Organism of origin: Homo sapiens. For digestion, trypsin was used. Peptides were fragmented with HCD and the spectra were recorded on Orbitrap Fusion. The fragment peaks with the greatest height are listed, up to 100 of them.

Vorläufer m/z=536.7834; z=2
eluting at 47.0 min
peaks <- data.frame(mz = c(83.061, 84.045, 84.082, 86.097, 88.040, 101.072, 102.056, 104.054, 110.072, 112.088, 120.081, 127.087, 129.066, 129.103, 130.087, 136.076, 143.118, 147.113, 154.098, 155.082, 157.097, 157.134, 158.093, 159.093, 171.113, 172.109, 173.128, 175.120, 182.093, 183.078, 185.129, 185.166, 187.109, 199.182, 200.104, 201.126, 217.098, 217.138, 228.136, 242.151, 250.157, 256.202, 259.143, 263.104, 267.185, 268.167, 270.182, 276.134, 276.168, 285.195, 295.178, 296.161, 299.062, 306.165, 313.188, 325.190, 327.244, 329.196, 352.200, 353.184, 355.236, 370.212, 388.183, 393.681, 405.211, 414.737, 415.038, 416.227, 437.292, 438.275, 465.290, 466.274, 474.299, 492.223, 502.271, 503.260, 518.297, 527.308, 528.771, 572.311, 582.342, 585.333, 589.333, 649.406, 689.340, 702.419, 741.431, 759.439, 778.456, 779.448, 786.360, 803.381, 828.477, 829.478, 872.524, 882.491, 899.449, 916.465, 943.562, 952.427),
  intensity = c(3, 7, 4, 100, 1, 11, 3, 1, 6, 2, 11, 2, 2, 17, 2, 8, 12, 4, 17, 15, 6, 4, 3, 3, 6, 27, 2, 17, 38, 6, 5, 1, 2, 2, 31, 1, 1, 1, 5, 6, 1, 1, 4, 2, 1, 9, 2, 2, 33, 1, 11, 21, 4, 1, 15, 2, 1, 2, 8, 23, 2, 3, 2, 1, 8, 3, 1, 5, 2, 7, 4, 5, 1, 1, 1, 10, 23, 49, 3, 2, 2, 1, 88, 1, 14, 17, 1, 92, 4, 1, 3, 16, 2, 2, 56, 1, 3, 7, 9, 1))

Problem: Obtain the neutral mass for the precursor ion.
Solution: 1071.552 Da. Working: subtract the proton mass 1.00728 from the m/z, then multiply by 2.

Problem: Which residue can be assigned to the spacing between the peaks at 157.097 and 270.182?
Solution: Observed 113.085, residue mass 113.084, matched to leucine or isoleucine (L/I).

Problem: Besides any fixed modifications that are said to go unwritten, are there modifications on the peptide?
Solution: The answer is no.

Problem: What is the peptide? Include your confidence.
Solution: GVLNWSSGPR
Match probability: 99%
Other contenders: -

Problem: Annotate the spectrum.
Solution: 86.097 = immonium L/I; 112.088 = immonium R-NH3; 129.103 = a(2); 157.097 = b(2); 158.093 = y(1)-NH3; 159.093 = immonium W; 175.120 = y(1); 270.182 = b(3); 329.196 = y(3); 393.681 = y(7)-NH3 2+; 416.227 = y(4); 503.260 = y(5); 689.340 = y(6); 786.360 = y(7)-NH3; 803.381 = y(7); 899.449 = y(8)-NH3; 916.465 = y(8)
Looks chimeric with: QAIGIALETR [z=2] - 200.104 = b(2); 276.168 = y(2); 313.188 = b(3); 370.212 = b(4); 405.211 = y(3); 518.297 = y(4); 589.333 = y(5); 702.419 = y(6); 759.439 = y(7); 872.524 = y(8); 943.562 = y(9)